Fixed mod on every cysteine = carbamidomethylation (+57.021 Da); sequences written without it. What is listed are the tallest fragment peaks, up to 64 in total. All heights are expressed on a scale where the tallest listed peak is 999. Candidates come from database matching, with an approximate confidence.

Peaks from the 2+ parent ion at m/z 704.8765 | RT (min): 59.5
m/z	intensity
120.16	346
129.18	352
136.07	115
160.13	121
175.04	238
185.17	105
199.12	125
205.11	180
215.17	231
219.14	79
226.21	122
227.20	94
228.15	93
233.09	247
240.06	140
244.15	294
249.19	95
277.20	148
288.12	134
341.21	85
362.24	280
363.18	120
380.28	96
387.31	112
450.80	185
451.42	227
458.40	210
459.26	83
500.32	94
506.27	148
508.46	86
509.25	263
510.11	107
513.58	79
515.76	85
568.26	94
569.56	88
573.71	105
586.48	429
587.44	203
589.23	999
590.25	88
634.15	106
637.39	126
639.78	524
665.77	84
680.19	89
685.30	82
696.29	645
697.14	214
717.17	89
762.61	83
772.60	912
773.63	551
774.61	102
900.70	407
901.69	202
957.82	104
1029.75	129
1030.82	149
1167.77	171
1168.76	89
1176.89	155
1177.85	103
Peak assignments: 175.04 -> y1 | 288.12 -> y2 | 387.31 -> y3 | 458.40 -> y4 | 586.48 -> y5 | 772.60 -> y6 | 900.70 -> y7 | 1029.75 -> y8 | 1176.89 -> y9 | 589.23 -> y9++ | 639.78 -> y10++ | 233.09 -> b2 | 380.28 -> b3 | 509.25 -> b4 | 637.39 -> b5 | 215.17 -> b2-H2O | 362.24 -> b3-H2O | 205.11 -> a2 | 696.29 -> prec-H2O++ | 120.16 -> imm F | 459.26 -> y4 iso1 | 510.11 -> b4 iso1 | 587.44 -> y5 iso1 | 773.63 -> y6 iso1 | 901.69 -> y7 iso1 | 1177.85 -> y9 iso1
First choice: MTFEKWQAVIR, 99%
Elemental formula: C65H101N17O16S | Calculated monoisotopic mass: 1407.7333 Da | Observed mass: 1407.738 Da

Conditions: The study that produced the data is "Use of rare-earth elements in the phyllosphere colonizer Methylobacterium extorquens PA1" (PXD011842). Derived from Methylorubrum extorquens PA1. Recorded for this sample: strain: PA1; material: bacterial cells. Proteolytic enzyme: trypsin. Instrument and fragmentation method: Orbitrap Fusion, HCD. The fragment scans are low resolution (about ±0.5 m/z).